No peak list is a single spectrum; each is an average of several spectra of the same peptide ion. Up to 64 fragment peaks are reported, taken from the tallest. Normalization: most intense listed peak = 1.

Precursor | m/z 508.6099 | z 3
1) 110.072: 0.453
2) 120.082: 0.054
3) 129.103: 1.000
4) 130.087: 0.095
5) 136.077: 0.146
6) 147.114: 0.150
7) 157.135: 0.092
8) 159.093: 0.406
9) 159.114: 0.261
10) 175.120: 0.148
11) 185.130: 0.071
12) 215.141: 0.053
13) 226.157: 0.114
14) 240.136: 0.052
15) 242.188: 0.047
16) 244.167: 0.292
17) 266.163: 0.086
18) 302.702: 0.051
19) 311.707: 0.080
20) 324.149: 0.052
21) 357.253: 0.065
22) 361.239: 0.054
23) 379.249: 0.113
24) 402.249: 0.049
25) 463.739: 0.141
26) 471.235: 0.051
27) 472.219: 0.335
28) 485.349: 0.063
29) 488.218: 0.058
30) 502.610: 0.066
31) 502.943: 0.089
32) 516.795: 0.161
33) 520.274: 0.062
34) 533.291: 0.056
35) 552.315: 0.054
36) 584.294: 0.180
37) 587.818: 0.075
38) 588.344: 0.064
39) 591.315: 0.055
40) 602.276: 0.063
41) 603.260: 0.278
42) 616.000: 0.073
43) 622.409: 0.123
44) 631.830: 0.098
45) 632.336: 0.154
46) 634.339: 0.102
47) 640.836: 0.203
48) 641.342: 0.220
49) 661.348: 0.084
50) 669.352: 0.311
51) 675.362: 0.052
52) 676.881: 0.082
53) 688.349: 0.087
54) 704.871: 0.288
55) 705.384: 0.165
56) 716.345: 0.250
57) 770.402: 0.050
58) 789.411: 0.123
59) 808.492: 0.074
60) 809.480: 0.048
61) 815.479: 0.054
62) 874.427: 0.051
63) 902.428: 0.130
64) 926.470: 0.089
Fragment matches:
y1-18	129.103
imm(H)	110.072
imm(W)	159.093
b4	472.219
y2	244.167
b5	603.260
b6	716.345
b10^2+ isotope	641.342
b10^2+	640.836
b9^2+	584.294
y1	147.114
b7	902.428
y5	622.409
y2-18	226.157
int. HKL	379.249
b10-18^2+	631.830
y1-17	130.087
parent-17^3+	502.943
a6	688.349
int. HK	266.163
y5^2+	311.707
y6	808.492
parent-18^3+	502.610
y3	357.253
y4	485.349
y11-18^2+	675.362
int. WH	324.149
a7	874.427
int. KL	242.188
Proposed peptide: RAEN[Deamidated]MLWHKLPK, 99%
Calculated mass: 1522.8079 Da; Intensity explained: 60%; Protein match: Bifunctional aldehyde-alcohol dehydrogenase AdhE (adhE, P0A9Q7); Protein positions: 447-458; Order not fixed by the main ion series: R1-N4

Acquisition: The sample under study is from Escherichia coli. Spectra were acquired by HCD fragmentation.